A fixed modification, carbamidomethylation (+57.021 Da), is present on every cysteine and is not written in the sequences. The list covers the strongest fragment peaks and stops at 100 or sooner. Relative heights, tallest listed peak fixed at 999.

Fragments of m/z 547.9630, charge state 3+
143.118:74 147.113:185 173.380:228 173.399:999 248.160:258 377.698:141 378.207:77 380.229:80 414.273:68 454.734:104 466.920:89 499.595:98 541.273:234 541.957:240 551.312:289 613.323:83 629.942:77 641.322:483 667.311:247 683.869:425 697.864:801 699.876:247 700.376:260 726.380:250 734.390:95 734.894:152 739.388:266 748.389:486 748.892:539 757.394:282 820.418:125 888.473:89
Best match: SRPAEGRPELMGITK, probability 0.90
Chemical formula: C69H120N22O22S
Monoisotopic mass: 1640.8668 Da
Precursor error: +0.2 ppm
Bond coverage: 6 of 14
Stretches of unproven order: S1-R2, P3-E5, G6-R7, P8-G12
Peak labels: y1 = 147.11; y2 = 248.16; y10(2+) = 551.31; y13(2+) = 699.88; y13(3+) = 466.92; b5 = 541.27; b7(2+) = 377.70; b12(2+) = 641.32; b13(2+) = 697.86; b14(2+) = 748.39; b14-H2O(2+) = 739.39; parent-H2O(3+) = 541.96; y13(2+) iso1 = 700.38; b14(2+) iso1 = 748.89

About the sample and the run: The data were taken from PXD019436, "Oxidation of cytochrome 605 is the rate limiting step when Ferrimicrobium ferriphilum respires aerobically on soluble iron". Taxon: Ferrimicrobium acidiphilum DSM 19497. Digestion was done with trypsin. Which instrument and fragmentation? Orbitrap Fusion and HCD.